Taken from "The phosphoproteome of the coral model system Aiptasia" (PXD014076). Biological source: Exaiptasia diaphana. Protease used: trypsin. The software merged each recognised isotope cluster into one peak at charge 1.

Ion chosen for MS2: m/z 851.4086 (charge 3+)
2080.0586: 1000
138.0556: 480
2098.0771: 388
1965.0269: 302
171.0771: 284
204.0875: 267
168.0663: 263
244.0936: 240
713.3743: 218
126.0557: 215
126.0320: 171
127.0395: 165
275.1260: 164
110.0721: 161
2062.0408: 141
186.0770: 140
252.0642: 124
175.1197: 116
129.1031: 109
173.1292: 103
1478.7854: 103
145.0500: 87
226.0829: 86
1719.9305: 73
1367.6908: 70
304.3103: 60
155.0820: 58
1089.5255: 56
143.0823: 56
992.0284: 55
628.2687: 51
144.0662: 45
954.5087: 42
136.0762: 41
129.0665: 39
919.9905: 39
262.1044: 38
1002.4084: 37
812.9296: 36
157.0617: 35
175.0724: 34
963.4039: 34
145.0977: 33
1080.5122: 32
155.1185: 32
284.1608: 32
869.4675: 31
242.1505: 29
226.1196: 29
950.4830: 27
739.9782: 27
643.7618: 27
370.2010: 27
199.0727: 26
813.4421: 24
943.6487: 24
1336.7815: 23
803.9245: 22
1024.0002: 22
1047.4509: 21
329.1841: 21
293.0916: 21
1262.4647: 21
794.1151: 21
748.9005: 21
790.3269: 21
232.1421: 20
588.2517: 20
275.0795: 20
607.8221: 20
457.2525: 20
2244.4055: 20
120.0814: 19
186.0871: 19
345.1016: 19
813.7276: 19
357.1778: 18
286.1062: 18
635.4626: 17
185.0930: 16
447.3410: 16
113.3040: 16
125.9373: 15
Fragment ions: y1 +R at 175.1197; y6 at 713.3743; y14^2 at 748.9005; y15^2 +Q at 812.9296; y16^2 +L at 869.4675; y17^2 +T at 919.9905; y19^2 +GS at 992.0284; y20 +N(+0.98) at 2098.0771; b2 +SS at 175.0724; y9-H2O at 950.4830; y14-H2O at 1478.7854; y15-H2O^2 at 803.9245; y16-H2O at 1719.9305; y18-H2O^2 at 954.5087; y19-H2O at 1965.0269; y20-H2O at 2080.0586; b2-H2O at 157.0617; b3-H3PO4 at 244.0936; b4-H3PO4 at 357.1778; int(LQS) at 329.1841
Best match: SSS(+79.97)IN(+0.98)GSTLQSSVVRPASPQNAQR
Assignment confidence: leaning
Alternatives: SSSINGS(+79.97)TLQSSVVRPASPQNAQR as its M+1 isotope - doubtful